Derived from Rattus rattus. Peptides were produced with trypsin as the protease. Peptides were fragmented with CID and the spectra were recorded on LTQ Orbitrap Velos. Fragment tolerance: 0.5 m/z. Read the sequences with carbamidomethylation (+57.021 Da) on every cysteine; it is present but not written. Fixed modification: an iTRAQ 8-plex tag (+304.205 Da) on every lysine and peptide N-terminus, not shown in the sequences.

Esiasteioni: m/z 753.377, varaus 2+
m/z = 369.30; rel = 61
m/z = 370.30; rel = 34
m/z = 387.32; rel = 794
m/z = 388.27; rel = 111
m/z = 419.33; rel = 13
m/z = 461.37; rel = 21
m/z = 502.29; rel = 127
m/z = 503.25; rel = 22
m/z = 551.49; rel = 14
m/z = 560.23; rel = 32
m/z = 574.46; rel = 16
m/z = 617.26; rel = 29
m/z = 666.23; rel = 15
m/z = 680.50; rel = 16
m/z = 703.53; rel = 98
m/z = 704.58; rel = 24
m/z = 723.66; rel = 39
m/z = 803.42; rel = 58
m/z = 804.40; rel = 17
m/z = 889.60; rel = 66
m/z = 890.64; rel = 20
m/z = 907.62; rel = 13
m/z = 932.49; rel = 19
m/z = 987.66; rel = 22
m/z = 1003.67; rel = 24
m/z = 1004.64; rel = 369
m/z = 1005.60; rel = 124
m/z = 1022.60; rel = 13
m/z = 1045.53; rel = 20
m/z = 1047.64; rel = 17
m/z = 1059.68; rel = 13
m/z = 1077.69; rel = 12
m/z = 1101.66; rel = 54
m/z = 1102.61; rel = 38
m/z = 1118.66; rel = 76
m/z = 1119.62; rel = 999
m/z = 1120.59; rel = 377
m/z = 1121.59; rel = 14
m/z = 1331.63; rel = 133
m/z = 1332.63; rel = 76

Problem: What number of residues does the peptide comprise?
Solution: A total of 10 residues.

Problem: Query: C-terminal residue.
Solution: Arginine, R.

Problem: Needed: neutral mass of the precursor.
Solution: 1504.739 Da, the result of (m/z minus 1.00728) times 2.

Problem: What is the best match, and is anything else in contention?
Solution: RLEGEDDPDR (confidence 0.99)

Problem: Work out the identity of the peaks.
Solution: b(7) 1119.62, y(3) 387.32, b(7) 13C 1120.59, b(6) 1004.64, b(9) 1331.63, y(4) 502.29, b(6) 13C 1005.60, y(3) 13C 388.27, b(3) 703.53, b(9) 13C 1332.63, b(5) 889.60, y(3)-H2O 369.30, y(7) 803.42, b(7)-H2O 1101.66, y(5) 617.26, b(3) 13C 704.58, b(6)-NH3 987.66, y(4) 13C 503.25, b(1) 461.37, y(9) 1045.53, b(5) 13C 890.64, y(7) 13C 804.40, b(2) 574.46

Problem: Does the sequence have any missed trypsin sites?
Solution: 1, C-terminal to R1.